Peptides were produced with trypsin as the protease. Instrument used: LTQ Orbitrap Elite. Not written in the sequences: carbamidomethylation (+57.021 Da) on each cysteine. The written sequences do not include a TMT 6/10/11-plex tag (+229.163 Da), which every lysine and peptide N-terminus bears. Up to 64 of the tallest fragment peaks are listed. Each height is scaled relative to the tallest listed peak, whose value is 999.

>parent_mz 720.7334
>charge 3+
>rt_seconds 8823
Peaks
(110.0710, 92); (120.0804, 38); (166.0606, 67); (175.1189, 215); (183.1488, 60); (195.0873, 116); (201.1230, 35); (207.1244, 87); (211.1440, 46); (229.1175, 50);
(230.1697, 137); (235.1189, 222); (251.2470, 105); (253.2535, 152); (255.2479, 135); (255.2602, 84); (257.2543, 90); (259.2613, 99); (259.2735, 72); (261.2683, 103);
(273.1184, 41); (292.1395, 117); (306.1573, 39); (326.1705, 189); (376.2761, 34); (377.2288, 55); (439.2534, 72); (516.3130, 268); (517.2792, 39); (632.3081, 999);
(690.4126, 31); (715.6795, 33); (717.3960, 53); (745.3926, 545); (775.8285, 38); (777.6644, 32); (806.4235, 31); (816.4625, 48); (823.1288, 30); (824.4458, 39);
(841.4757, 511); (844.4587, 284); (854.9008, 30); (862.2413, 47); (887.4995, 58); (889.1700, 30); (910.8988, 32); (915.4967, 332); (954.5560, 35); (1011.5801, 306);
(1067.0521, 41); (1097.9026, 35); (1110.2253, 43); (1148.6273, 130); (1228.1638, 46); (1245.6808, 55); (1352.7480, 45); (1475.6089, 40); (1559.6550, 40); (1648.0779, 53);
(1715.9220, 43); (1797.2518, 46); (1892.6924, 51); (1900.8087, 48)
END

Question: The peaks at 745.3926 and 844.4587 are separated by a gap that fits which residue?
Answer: The interval measures 99.0661 and matches valine (V), residue mass 99.0684.

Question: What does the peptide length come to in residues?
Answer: Peptide length = 18 residues.

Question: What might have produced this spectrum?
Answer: GTEDIVAPHGIPLDLLDR
Estimated probability: 99%

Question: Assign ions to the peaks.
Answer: {"imm. H": 110.0710, "y1": 175.1189, "IP-CO internal": 183.1488, "HG internal": 195.0873, "DI-CO internal": 201.1230, "PH-CO internal": 207.1244, "IP internal": 211.1440, "DI internal": 229.1175, "cleaved tag": 230.1697, "PH internal": 235.1189, "y2-NH3": 273.1184, "PHG internal": 292.1395, "APH internal": 306.1573, "PLD internal": 326.1705, "IPLD internal": 439.2534, "y4": 516.3130, "b3": 517.2792, "b4": 632.3081, "a5": 717.3960, "b5": 745.3926, "a6": 816.4625, "y7-NH3": 824.4458, "y7": 841.4757, "b6": 844.4587, "a7": 887.4995, "b7": 915.4967, "y8": 954.5560, "y9": 1011.5801, "y10": 1148.6273, "y11": 1245.6808}

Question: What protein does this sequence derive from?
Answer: RuvB-like helicase (MGAL_10B093938, A0A8B6CPS6), residues 340 to 357.

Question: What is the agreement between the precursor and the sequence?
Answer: Computed m/z 720.7336, giving -0.3 ppm error.

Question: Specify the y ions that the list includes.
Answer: y1, y4, y7, y8, y9, y10 and y11.

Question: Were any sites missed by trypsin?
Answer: It has none.